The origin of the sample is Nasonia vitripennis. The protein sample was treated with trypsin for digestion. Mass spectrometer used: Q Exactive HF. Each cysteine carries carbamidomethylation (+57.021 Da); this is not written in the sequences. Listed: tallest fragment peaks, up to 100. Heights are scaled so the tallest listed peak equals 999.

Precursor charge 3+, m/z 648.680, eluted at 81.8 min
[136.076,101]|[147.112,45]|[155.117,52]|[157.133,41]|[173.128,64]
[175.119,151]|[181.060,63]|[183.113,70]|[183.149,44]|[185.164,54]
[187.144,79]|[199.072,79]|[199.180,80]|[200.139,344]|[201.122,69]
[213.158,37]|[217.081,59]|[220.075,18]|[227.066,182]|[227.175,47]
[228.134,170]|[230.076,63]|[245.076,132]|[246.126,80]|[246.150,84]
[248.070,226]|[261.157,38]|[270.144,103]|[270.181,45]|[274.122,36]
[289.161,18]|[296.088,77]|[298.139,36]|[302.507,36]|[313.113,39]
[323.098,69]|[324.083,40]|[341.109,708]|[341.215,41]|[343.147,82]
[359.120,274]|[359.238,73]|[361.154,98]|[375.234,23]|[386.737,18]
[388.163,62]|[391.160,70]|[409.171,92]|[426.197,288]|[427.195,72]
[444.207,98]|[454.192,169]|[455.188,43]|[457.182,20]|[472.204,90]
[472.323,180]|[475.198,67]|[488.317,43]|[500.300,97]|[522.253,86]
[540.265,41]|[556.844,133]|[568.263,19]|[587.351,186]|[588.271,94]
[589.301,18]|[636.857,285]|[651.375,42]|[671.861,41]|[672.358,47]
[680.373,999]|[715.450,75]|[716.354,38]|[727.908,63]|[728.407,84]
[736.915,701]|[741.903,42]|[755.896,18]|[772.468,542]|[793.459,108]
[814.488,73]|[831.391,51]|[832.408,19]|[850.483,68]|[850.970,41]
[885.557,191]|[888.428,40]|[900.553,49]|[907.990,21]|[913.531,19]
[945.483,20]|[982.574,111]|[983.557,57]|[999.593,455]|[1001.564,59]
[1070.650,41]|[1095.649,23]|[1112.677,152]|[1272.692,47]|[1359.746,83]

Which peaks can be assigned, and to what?
ion	m/z
y1	175.119
y3	359.238
y4	472.323
y5	587.351
y6	715.450
y7	772.468
y7²⁺	386.737
y8	885.557
y9	999.593
y9²⁺	500.300
y10	1112.677
y10²⁺	556.844
y11²⁺	636.857
y12	1359.746
y12²⁺	680.373
y13²⁺	736.915
y14²⁺	793.459
y15²⁺	850.483
y16²⁺	907.990
b2	245.076
b3	359.120
b4	472.204
y9-NH3	982.574
y10-NH3	1095.649
y12-NH3²⁺	671.861
y13-H2O²⁺	727.908
y13-NH3²⁺	728.407
b2-H2O	227.066
b3-H2O	341.109
b4-H2O	454.192
b5-NH3	568.263
a2	217.081
a4	444.207
int. LS-CO	173.128
int. LS-H2O	183.113
int. LL-CO	199.180
int. NL-CO	200.139
int. LS	201.122
int. SC-CO	220.075
int. LL	227.175
int. NL	228.134
int. DN	230.076
int. CI-CO	246.126
int. SC	248.070
int. CI	274.122
int. NLL	341.215
int. LSC	361.154
int. CIN	388.163
int. SCIN	475.198
y12-NH3²⁺ isotope	672.358

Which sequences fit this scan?
EDNLLSCINLGKDLLAR [secure, 99%]

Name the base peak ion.
The annotation at m/z 680.373 is y12²⁺, which stands for the last 12 residues (SCINLGKDLLAR), charge 2+.

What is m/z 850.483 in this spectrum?
Identity of m/z 850.483: y15²⁺ - the last 15 residues (NLLSCINLGKDLLAR), charge 2+.